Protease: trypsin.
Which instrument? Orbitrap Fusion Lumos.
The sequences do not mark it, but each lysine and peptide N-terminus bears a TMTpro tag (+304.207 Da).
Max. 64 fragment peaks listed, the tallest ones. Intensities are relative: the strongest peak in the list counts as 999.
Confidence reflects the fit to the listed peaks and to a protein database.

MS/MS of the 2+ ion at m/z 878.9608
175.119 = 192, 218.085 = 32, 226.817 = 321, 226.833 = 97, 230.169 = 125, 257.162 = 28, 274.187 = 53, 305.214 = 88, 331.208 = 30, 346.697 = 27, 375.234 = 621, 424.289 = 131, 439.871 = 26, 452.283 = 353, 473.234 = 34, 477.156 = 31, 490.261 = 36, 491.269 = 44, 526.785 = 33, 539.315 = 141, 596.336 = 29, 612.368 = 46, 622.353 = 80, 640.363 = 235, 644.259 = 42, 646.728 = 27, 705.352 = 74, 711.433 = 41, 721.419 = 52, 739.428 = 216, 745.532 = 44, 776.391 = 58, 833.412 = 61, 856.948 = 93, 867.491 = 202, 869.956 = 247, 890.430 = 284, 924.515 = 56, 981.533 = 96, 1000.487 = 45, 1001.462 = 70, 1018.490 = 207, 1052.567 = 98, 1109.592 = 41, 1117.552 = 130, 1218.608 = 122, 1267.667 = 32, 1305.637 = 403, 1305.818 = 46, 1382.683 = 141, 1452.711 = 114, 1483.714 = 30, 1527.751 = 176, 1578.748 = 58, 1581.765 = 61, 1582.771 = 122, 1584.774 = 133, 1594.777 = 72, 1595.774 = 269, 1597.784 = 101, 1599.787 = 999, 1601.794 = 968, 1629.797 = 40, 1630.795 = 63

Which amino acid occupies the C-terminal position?
The residue is arginine (R).

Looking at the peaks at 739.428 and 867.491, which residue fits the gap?
A residue mass of 128.059, that of glutamine (Q), matches the observed gap of 128.063.

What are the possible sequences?
FSTVQGGAGSADTVR
Posterior probability: 99%
Could also be: none

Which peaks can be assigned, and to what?
y1 = 175.119, y2 = 274.187, y3 = 375.234, y4 = 490.261, y7 = 705.352, y8 = 776.391, y9 = 833.412, y10 = 890.430, y11 = 1018.490, y12 = 1117.552, y13 = 1218.608, y14 = 1305.637, b1 = 452.283, b2 = 539.315, b3 = 640.363, b4 = 739.428, b5 = 867.491, b6 = 924.515, b7 = 981.533, b8 = 1052.567, b9 = 1109.592, b11 = 1267.667, b12 = 1382.683, y2-NH3 = 257.162, y4-NH3 = 473.234, y11-H2O = 1000.487, y11-NH3 = 1001.462, b3-H2O = 622.353, b4-H2O = 721.419, a1 = 424.289, a3 = 612.368, a4 = 711.433, p-H2O^2 = 869.956, tag ion = 305.214

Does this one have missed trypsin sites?
Zero missed sites.

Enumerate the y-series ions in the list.
y1, y2, y3, y4, y7, y8, y9, y10, y11, y12, y13 and y14.

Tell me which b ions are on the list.
b1, b2, b3, b4, b5, b6, b7, b8, b9, b11 and b12.